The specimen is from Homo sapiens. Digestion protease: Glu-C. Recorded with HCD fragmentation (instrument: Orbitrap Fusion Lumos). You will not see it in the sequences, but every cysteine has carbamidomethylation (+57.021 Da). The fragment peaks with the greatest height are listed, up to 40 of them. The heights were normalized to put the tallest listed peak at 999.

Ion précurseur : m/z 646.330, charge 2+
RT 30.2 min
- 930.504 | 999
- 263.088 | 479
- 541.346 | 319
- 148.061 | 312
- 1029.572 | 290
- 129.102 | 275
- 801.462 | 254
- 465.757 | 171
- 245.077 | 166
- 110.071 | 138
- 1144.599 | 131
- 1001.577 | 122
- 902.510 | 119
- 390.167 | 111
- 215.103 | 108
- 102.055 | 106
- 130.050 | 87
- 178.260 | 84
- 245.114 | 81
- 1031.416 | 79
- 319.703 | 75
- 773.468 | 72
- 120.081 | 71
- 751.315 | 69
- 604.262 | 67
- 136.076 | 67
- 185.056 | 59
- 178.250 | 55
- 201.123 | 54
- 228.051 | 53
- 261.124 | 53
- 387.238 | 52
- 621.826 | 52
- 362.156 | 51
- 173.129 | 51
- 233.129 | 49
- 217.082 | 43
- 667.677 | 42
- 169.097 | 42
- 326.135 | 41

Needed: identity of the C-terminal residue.
Glutamate (E).

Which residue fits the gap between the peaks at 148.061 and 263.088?
The spacing of 115.027 matches aspartate (D), whose residue mass is 115.027.

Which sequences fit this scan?
  VARLTPYEVDE	0.99

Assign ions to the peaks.
| m/z | ion |
|---|---|
| 102.055 | E immonium |
| 130.050 | y1-18 |
| 136.076 | Y immonium |
| 148.061 | y1 |
| 215.103 | int(VD) |
| 233.129 | int(PY-28) |
| 245.077 | y2-18 |
| 261.124 | int(PY) |
| 263.088 | y2 |
| 319.703 | b6(2+) |
| 362.156 | y3 |
| 390.167 | int(PYE) |
| 465.757 | b8(2+) |
| 541.346 | b5 |
| 604.262 | int(PYEVD) |
| 751.315 | y6 |
| 773.468 | a7 |
| 801.462 | b7 |
| 902.510 | a8 |
| 930.504 | b8 |
| 1001.577 | a9 |
| 1029.572 | b9 |
| 1144.599 | b10 |

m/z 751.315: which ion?
You are looking at y6 at m/z 751.315, which corresponds to the last 6 residues (PYEVDE), charge 1+.

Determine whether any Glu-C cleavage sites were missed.
Yes, 1; the enzyme did not cut after E8.

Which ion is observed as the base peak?
The peak at m/z 930.504 belongs to b8, i.e. the first 8 residues (VARLTPYE), charge 1+.

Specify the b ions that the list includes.
b5, b6, b7, b8, b9 and b10.